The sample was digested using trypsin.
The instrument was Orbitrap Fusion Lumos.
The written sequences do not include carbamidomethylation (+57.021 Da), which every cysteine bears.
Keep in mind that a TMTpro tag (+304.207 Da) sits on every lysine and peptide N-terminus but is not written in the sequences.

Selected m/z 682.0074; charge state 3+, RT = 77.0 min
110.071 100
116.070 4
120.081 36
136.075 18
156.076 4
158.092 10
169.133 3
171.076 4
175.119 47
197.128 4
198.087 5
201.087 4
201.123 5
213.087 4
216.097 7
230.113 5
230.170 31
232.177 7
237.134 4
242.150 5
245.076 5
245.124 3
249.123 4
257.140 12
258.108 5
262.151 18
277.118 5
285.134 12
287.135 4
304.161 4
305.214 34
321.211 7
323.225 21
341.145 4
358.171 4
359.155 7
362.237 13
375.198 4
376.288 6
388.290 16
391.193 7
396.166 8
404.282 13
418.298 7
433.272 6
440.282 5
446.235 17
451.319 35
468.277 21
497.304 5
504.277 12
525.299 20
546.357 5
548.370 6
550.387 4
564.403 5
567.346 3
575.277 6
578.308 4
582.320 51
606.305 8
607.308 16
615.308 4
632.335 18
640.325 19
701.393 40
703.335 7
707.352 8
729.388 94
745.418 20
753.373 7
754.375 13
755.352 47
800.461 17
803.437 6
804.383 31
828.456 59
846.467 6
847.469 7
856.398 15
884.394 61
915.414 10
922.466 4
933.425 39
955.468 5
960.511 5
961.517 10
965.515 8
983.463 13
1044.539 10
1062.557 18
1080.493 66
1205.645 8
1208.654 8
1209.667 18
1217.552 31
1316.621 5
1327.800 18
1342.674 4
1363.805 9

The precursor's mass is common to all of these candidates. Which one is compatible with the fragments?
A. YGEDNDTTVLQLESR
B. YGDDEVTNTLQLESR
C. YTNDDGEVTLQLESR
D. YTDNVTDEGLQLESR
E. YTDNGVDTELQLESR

B fits best.

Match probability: 0.99
Fragment ions: 136.08 [Imm-Y], 158.09 [y1-NH3], 175.12 [y1], 245.12 [y2-NH3], 262.15 [y2], 305.21 [tag ion], 391.19 [y3], 440.28 [a1], 468.28 [b1], 497.30 [a2], 504.28 [y4], 525.30 [b2], 615.31 [y5-NH3], 632.34 [y5], 640.33 [b3], 745.42 [y6], 755.35 [b4], 828.46 [y7-H2O], 846.47 [y7], 856.40 [a5], 884.39 [b5], 955.47 [a6], 960.51 [y8], 983.46 [b6], 1044.54 [y9-NH3]
Likely co-fragmented peptide: GYGFVHFETQEAAER, charge 3, m/z 682.34; its peaks: 304.16 [y2], 375.20 [y3], 446.24 [y4], 575.28 [y5], 582.32 [b3], 703.34 [y6], 729.39 [b4], 804.38 [y7], 933.43 [y8], 965.52 [b6], 1080.49 [y9], 1217.55 [y10], 1316.62 [y11], 1342.67 [b9]